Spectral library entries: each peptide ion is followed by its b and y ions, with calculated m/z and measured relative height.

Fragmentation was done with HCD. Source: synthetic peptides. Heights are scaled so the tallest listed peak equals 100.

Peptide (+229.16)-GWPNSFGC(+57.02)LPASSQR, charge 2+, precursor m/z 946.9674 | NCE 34
<peaks>
175.119,23.0 y1
287.192,66.0 b1
303.178,4.0 y2
390.210,6.0 y3
473.271,100.0 b2
477.242,6.0 y4
488.237,3.0 y9(2+)
548.279,4.0 y5
570.324,2.0 b3
645.331,36.0 y6
684.367,10.0 b4
710.836,4.0 y13(2+)
758.416,7.0 y7
771.399,12.0 b5
803.875,5.0 y14(2+)
918.446,15.0 y8
975.468,23.0 y9
1122.536,10.0 y10
1135.519,16.0 b8
1209.568,9.0 y11
1248.603,16.0 b9
1323.611,4.0 y12
1416.693,2.0 b11
1420.664,45.0 y13
1718.816,1.0 b14
</peaks>

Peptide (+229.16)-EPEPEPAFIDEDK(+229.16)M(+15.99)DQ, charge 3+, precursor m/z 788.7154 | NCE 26
<peaks>
147.076,15.0 y1
262.103,14.0 y2
359.213,9.0 b1
409.139,12.0 y3
441.215,2.0 y5(2+)
505.737,4.0 y6(2+)
563.250,7.0 y7(2+)
585.308,32.0 b3
619.792,8.0 y8(2+)
682.361,1.0 b4
693.326,7.0 y9(2+)
766.397,14.0 y4
777.371,26.0 y11(2+)
811.404,100.0 b5
881.424,20.0 y5
978.504,24.0 b13(2+)
979.493,54.0 b7
1010.466,13.0 y6
1052.021,11.0 b14(2+)
1109.535,6.0 b15(2+)
1125.493,38.0 y7
1126.562,30.0 b8
1238.577,12.0 y8
1354.673,3.0 b10
1385.646,4.0 y9
</peaks>

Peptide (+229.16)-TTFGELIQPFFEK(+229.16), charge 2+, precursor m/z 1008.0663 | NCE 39
<peaks>
331.218,28.0 b1
376.276,46.0 y1
432.266,26.0 b2
505.318,23.0 y2
579.334,16.0 b3
636.355,15.0 b4
652.387,28.0 y3
765.398,79.0 b5
799.455,9.0 y4
878.482,75.0 b6
896.508,100.0 y5
991.566,44.0 b7
1024.567,16.0 y6
1119.625,36.0 b8
1137.651,9.0 y7
1250.735,5.0 y8
1363.746,2.0 b10
1379.777,2.0 y9
1436.799,4.0 y10
1583.867,3.0 y11
1684.915,2.0 y12
</peaks>

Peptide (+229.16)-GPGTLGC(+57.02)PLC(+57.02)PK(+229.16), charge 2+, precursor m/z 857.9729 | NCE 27
<peaks>
287.192,22.0 b1
376.276,7.0 y1
384.244,1.0 b2
441.266,5.0 b3
473.328,100.0 y2
542.314,16.0 b4
633.359,22.0 y3
655.398,19.0 b5
712.419,9.0 b6
714.881,22.0 y11(2+)
746.443,2.0 y4
843.496,34.0 y5
872.450,29.0 b7
1003.527,4.0 y6
1060.548,12.0 y7
1082.587,9.0 b9
1173.632,4.0 y8
1242.617,16.0 b10
1331.701,1.0 y10
1428.754,3.0 y11
</peaks>

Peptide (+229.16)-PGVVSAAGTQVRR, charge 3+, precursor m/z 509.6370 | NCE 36
<peaks>
175.119,100.0 y1
215.648,3.0 y3(2+)
279.677,6.0 y4(2+)
330.201,7.0 y5(2+)
331.220,4.0 y2
358.712,7.0 y6(2+)
384.244,16.0 b2
394.230,11.0 y7(2+)
429.749,5.0 y8(2+)
473.265,14.0 y9(2+)
483.313,63.0 b3
522.799,12.0 y10(2+)
558.347,6.0 y4
572.333,7.0 y11(2+)
582.381,32.0 b4
600.844,10.0 y12(2+)
659.395,6.0 y5
669.413,37.0 b5
676.896,45.0 b12(2+)
716.416,16.0 y6
740.450,29.0 b6
787.453,11.0 y7
811.488,9.0 b7
868.509,10.0 b8
945.522,7.0 y9
969.557,3.0 b9
1044.591,7.0 y10
1097.615,3.0 b10
1196.684,4.0 b11
</peaks>